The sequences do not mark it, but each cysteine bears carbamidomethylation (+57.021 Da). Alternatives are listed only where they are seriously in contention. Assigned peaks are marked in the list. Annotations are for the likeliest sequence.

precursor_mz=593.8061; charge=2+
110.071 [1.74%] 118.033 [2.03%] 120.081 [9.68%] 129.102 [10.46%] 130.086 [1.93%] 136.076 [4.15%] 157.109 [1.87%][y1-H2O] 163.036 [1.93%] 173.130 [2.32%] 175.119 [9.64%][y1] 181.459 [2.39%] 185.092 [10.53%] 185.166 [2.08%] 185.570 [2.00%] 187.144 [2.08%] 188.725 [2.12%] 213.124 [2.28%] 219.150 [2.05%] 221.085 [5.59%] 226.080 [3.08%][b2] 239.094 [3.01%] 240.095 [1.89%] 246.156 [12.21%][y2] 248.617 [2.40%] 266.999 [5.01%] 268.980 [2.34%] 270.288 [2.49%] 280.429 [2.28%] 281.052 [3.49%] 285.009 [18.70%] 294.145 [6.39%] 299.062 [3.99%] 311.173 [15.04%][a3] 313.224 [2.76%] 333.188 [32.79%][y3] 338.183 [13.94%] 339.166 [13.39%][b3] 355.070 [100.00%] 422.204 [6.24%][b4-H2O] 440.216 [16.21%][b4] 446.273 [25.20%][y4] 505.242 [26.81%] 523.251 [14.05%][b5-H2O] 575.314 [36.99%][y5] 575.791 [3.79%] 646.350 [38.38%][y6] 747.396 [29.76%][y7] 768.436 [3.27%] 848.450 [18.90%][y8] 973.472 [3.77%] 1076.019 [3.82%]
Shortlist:
1) [-17.0265]-QNITTAEISAR (confidence 99%)
Mods: cyclisation to pyroglutamate on the N-terminus; Chemical formula: C49H83N15O19; Calculated mass: 1185.5990 Da; Mass error: -1.1 ppm; Explained intensity: 50%; Bond coverage: 9 of 10; Protein match: ADP-ribosylation factor-like protein 16 (ARL16, Q0P5N6); Protein's organism: Homo sapiens; Neutral mass: 1185.598 Da

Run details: Sample: Homo sapiens. The protease used was trypsin. The method of fragmentation was HCD.